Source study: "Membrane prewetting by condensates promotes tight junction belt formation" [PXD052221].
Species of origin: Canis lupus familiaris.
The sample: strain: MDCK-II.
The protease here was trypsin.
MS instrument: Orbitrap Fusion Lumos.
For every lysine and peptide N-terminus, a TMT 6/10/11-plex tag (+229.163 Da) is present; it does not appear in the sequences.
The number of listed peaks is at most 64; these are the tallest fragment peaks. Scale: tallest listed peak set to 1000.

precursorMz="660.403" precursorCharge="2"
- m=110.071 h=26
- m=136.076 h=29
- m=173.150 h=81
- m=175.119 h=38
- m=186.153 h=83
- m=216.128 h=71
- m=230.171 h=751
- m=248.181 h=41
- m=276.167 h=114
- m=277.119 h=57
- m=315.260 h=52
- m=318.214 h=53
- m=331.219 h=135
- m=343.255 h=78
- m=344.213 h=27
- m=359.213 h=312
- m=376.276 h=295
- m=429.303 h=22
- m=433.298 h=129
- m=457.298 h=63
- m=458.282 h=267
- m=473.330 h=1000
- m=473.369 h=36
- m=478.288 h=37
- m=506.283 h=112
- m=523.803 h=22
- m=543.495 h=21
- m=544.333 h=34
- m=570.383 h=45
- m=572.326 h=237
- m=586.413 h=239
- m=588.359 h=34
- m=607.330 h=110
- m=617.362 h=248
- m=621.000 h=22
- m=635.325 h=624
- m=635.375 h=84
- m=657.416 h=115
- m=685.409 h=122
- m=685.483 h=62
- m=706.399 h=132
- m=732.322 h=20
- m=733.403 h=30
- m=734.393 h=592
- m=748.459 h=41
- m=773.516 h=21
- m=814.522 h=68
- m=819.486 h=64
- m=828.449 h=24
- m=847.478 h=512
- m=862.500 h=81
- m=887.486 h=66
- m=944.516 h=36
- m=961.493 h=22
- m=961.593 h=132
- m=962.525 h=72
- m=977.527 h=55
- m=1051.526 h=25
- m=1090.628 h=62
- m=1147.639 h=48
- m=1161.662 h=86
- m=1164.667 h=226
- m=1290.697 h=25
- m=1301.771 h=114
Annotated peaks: {"y1": 376.276, "y2": 473.330, "y3": 586.413, "y4": 685.483, "y5": 814.522, "y6": 961.593, "b1": 359.213, "b2": 506.283, "b3": 635.325, "b4": 734.393, "b5": 847.478, "a1": 331.219, "a2": 478.288, "a3": 607.330, "a4": 706.399, "a5": 819.486, "int FE": 277.119, "tag ion": 230.171}
Best match: EFEVLPK, 0.99
Chemical formula: C57[13C]8H104N10[15N]2O16
Explained intensity: 62%
Measured neutral mass: 1318.791 Da
Residues whose order the peaks leave open: none